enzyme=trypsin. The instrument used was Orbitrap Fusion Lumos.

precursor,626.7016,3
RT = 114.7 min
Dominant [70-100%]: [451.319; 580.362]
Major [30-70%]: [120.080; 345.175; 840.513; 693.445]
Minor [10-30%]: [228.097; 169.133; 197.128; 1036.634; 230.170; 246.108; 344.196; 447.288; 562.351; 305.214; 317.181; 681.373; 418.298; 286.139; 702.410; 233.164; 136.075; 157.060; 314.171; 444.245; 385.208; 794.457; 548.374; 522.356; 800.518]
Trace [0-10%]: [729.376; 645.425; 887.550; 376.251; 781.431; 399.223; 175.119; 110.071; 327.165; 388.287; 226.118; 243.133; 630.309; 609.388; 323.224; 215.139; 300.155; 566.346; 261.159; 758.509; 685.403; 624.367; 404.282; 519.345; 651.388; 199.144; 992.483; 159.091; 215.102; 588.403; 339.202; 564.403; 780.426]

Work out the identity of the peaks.
* 451.319 = y1 +K(tmtpro)
* 580.362 = y2 +E
* 693.445 = y3 +L
* 840.513 = y4 +F
* 1036.634 = y6 +PV
* 246.108 = b3 +SSA
* 345.175 = b4 +V
* 444.245 = b5 +V
* 729.376 = b8 +VDA
* 562.351 = y2-H2O
* 157.060 = b2-H2O
* 228.097 = b3-H2O
* 327.165 = b4-H2O
* 317.181 = a4
* 169.133 = internal PV-CO
* 197.128 = internal PV
* 199.144 = internal VV
* 215.102 = internal VD
* 215.139 = internal LE-CO
* 233.164 = internal FL-CO
* 243.133 = internal LE
* 261.159 = internal FL
* 286.139 = internal VDA
* 300.155 = internal DAI
* 314.171 = internal VVD
* 344.196 = internal PVF
* 385.208 = internal VVDA
* 399.223 = internal VDAI
* 120.080 = imm. F
* 305.214 = intact tag

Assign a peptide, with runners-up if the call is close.
SSAVVVDAIPVFLEK(tmtpro)
Match confidence: 99%

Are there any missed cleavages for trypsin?
No.